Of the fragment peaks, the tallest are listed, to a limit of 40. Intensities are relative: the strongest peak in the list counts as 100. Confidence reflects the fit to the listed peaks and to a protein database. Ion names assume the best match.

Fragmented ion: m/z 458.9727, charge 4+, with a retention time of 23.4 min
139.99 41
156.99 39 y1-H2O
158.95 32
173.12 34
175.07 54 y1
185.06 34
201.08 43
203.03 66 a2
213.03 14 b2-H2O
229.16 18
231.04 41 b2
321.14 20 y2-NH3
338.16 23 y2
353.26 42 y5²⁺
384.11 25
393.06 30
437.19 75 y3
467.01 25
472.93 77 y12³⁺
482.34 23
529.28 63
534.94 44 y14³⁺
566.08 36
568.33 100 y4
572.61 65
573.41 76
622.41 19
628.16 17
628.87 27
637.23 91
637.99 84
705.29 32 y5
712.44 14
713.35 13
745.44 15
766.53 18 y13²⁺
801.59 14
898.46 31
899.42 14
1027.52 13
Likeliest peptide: TEADGRVVEGNHMVYR
Probability correct: 99%
PTMs: none | Matched intensity: 42% | Backbone bonds with an ion: 8 of 15 | Species: Mus musculus | Observed mass: 1831.862 Da

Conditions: In terms of species, the sample is from Mus musculus. Sample conditions: strain: Swiss; material: brain synaptic membrane fraction; time: postnatal day 15. The proteins underwent trypsin digestion. Setup: Orbitrap Fusion, HCD. MS2 resolution: low (0.5 m/z tolerance).